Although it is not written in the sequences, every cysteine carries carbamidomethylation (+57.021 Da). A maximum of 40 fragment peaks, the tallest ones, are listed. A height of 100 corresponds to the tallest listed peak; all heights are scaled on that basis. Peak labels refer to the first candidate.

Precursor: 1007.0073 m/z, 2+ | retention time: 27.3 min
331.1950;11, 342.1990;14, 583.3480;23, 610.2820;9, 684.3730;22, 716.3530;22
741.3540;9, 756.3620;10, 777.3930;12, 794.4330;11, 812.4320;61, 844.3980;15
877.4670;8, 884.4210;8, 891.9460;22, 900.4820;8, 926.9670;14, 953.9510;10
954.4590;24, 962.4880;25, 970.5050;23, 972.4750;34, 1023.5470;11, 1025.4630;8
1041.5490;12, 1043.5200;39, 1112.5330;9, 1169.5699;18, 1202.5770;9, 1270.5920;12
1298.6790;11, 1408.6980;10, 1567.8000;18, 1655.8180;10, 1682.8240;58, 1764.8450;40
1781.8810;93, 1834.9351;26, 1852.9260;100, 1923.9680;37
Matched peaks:
331.1950: y_4
716.3530: y_7 +QQE
844.3980: y_8 +Q
972.4750: y_9 +Q
1043.5200: y_10 +A
342.1990: b_3 +VEI
583.3480: b_5 +IQ
812.4320: b_7 +TQ
970.5050: b_9 +SA
1041.5490: b_10 +A
1682.8240: b_15
1781.8810: b_16 +V
1852.9260: b_17 +A
1923.9680: b_18 +A
954.4590: y_9-H2O
794.4330: b_7-H2O
1023.5470: b_10-H2O
1408.6980: b_13-NH3
1764.8450: b_16-NH3
1834.9351: b_17-H2O
Likeliest peptide: VEIIQTQSAAQQQQEVAAA 99%
Elemental formula: C84H141N25O32
Error: -8.6 ppm
Matched intensity: 72%
Bond coverage: 11 of 18
From protein: Prefoldin subunit 6 (PDIGIT_LOCUS11612, A0A9W4UMN3)
Protein positions: 105-123
Neutral mass: 2012.000 Da

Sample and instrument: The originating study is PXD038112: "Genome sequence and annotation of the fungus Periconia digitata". Sample from Periconia digitata. Sample details: strain: Y3 (CNCM I-4278); material: mycelium. Proteolysis was carried out with trypsin. MS/MS acquired on timsTOF Pro.